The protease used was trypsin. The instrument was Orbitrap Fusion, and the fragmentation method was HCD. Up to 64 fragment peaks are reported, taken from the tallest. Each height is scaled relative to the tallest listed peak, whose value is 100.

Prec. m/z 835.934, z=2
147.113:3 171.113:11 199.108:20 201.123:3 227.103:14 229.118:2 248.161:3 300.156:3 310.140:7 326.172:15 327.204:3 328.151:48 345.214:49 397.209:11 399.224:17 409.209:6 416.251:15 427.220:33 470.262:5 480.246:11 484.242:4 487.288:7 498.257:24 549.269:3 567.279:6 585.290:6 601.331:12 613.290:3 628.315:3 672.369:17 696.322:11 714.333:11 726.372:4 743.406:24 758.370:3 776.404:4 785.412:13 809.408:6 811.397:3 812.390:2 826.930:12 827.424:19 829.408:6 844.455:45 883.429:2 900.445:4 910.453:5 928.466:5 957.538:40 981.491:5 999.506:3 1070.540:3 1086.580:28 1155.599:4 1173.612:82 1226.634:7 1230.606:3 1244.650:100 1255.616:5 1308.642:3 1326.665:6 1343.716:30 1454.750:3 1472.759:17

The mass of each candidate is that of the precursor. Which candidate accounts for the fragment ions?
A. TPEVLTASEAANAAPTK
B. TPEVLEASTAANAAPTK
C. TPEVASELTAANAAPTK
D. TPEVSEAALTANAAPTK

Best fit: C

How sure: 0.99
Labelled peaks: 1244.650 = y13; 1173.612 = y12; 345.214 = y3; 328.151 = b3; 844.455 = y9; 957.538 = y10; 427.220 = b4; 1343.716 = y14; 1086.580 = y11; 743.406 = y8; 498.257 = b5; 199.108 = b2; 827.424 = b8; 672.369 = y7; 399.224 = y4-NH3; 1472.759 = y15; 326.172 = PEV internal; 416.251 = y4; 227.103 = PE internal; 785.412 = y16^2; 826.930 = precursor-H2O^2; 601.331 = y6; 696.322 = b7-H2O; 480.246 = b5-H2O; 714.333 = b7; 397.209 = PEVA internal; 171.113 = a2; 310.140 = b3-H2O; 1226.634 = y13-H2O; 487.288 = y5; 809.408 = b8-H2O; 409.209 = b4-H2O; 567.279 = b6-H2O; 1326.665 = b14; 585.290 = b6; 470.262 = y5-NH3; 1255.616 = b13; 910.453 = b9-H2O; 981.491 = b10-H2O; 928.466 = b9; 1155.599 = y12-H2O; 484.242 = PEVAS internal; 776.404 = y16-H2O^2; 1070.540 = b11; 999.506 = b10; 201.123 = EV-CO internal; 327.204 = y3-H2O; 248.161 = y2; 1308.642 = b14-H2O; 1454.750 = y15-H2O; 147.113 = y1; 300.156 = a3; 229.118 = EV internal